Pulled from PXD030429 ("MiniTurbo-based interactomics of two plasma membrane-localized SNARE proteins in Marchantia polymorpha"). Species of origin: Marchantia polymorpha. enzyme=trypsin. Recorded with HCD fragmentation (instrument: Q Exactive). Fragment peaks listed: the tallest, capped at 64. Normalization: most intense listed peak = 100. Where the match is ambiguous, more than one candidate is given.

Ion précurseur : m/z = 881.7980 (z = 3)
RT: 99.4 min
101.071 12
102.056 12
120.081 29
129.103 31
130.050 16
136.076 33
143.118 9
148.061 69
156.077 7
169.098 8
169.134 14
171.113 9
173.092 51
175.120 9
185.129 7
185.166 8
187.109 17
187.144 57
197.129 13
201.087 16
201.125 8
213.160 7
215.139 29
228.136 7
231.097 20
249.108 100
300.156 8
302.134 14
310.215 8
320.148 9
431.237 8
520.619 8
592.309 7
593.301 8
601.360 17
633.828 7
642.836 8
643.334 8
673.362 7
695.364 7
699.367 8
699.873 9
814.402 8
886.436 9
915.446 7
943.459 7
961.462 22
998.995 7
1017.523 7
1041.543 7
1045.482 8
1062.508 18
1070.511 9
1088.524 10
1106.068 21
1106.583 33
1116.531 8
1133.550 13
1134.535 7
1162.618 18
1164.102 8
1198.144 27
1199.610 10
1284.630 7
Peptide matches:
* TITGFQTHTTPVLLATGDRAELATE, probability 90%
Modifications: none; Chemical formula: C115H187N31O40; Bonds covered: 14 of 24; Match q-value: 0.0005
Matched peaks: 101.07 imm Q, 102.06 imm E, 120.08 imm F, 130.05 y1-H2O, 148.06 y1, 173.09 int AT, 185.13 int LA, 185.17 int VL-CO, 187.14 a2, 197.13 b2-H2O, 201.09 int AE, 213.16 int VL, 215.14 b2, 231.10 y2-H2O, 249.11 y2, 300.16 int TTP, 302.13 y3-H2O, 310.22 int PVL, 320.15 y3, 593.30 b11^2, 633.83 b12-H2O^2, 642.84 b12^2, 643.33 b12^2 M+1, 699.37 b13^2, 699.87 b13^2 M+1, 886.44 b8, 943.46 y9-H2O, 961.46 y9, 1041.54 b20^2, 1045.48 y10-NH3, 1062.51 y10, 1070.51 b10-H2O, 1088.52 b10, 1106.07 b21^2, 1116.53 y11-NH3, 1133.55 y11, 1162.62 b22^2, 1198.14 b23^2